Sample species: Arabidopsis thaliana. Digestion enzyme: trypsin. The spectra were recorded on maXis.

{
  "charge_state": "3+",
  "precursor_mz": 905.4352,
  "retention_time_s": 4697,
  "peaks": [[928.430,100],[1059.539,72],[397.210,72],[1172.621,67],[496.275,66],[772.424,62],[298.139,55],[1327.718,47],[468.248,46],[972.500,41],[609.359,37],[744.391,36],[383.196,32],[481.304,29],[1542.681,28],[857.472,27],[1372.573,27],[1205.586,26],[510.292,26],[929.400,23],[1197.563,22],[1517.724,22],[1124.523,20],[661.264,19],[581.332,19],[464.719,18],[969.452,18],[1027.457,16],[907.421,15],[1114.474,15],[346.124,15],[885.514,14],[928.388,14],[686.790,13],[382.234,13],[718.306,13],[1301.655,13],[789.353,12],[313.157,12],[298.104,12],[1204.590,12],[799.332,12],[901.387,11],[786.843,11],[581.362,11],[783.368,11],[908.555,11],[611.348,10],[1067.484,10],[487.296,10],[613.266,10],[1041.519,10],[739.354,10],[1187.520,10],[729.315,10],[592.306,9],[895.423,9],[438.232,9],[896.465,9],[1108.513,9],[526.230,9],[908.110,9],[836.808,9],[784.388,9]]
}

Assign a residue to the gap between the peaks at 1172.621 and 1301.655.
The distance between the peaks is 129.034, which fits the residue mass of glutamate (E), 129.043.

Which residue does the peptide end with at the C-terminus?
Lysine [K].

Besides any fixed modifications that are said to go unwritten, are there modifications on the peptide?
No, none.

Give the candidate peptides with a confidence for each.
AVPAEPMSWEVSEELSDLYAIYSK
Probability: 99%
Other possibilities: nothing close

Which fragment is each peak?
298.139 internal PAE
346.124 internal SEE
397.210 y3
468.248 b5
510.292 y4
526.230 internal PAEPM
581.332 y5
613.266 internal PAEPMS
744.391 y6
783.368 b8
857.472 y7
969.452 b9
972.500 y8
1041.519 y9-18
1059.539 y9
1172.621 y10
1197.563 b11
1301.655 y11
1517.724 y13
1542.681 b14